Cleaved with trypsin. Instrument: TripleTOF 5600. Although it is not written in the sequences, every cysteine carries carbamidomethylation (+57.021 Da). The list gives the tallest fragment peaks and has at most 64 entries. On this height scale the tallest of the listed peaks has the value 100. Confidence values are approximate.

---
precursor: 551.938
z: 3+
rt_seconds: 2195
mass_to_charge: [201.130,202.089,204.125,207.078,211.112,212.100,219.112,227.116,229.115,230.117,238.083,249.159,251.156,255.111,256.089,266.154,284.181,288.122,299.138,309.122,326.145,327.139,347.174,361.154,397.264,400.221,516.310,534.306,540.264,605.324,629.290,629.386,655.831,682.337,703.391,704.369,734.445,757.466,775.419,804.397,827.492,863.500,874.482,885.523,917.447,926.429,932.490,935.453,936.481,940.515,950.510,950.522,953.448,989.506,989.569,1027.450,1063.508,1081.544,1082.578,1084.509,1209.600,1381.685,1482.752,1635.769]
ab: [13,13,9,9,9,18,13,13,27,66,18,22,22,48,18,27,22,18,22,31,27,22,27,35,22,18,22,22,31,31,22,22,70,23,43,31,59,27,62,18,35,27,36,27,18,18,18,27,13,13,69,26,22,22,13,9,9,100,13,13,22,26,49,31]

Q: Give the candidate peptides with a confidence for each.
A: GNTATQMSESLHLHK (confidence 0.99)

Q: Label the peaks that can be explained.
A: 397.264 = y3 | 534.306 = y4 | 950.510 = y8 | 1081.544 = y9 | 1209.600 = y10 | 655.831 = y11^2 | 1381.685 = y12 | 1482.752 = y13 | 629.290 = b12^2 | 932.490 = y8-18 | 682.337 = y12-18^2 | 255.111 = b3-18 | 256.089 = b3-17 | 326.145 = b4-18 | 361.154 = internal TQM

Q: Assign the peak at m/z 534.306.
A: The ion y4 accounts for m/z 534.306: the last 4 residues (HLHK), charge 1+.